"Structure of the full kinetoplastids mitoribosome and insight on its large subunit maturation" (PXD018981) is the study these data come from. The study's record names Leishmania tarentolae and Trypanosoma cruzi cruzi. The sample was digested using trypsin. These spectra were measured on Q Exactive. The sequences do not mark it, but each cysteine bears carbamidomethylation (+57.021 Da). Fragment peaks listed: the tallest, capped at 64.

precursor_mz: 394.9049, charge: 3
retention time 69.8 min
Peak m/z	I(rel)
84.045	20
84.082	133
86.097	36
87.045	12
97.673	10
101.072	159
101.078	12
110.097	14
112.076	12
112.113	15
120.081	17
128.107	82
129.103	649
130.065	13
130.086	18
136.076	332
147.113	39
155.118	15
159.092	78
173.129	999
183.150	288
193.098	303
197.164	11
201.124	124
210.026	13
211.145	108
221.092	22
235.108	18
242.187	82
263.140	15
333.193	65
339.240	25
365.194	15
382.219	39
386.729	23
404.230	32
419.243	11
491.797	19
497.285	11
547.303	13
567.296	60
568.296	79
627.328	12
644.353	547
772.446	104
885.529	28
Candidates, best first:
* TVPLKPQRPF (confidence 0.99)
Chemical formula: C56H91N15O13; Error: +0.7 ppm; Bond coverage: 7 of 9; Source protein: pyruvate dehydrogenase (acetyl-transferring) (LtaPh_1813400, A0A640KF87); Protein positions: 14-23; Organism: Leishmania tarentolae; Specificity: one end was not made by the enzyme; Order taken from the database: T1-V2, P9-F10
Peaks accounted for: 84.045 [immonium Q-NH3] | 84.082 [immonium K-NH3] | 86.097 [immonium L/I] | 101.072 [immonium Q] | 120.081 [immonium F] | 173.129 [a2] | 183.150 [internal PL-CO] | 201.124 [b2] | 211.145 [internal PL] | 242.187 [internal LK] | 263.140 [y2] | 339.240 [internal PLK] | 382.219 [internal PQR] | 386.729 [y6^2+] | 419.243 [y3] | 491.797 [y8^2+] | 547.303 [y4] | 627.328 [y5-NH3] | 644.353 [y5] | 772.446 [y6] | 885.529 [y7]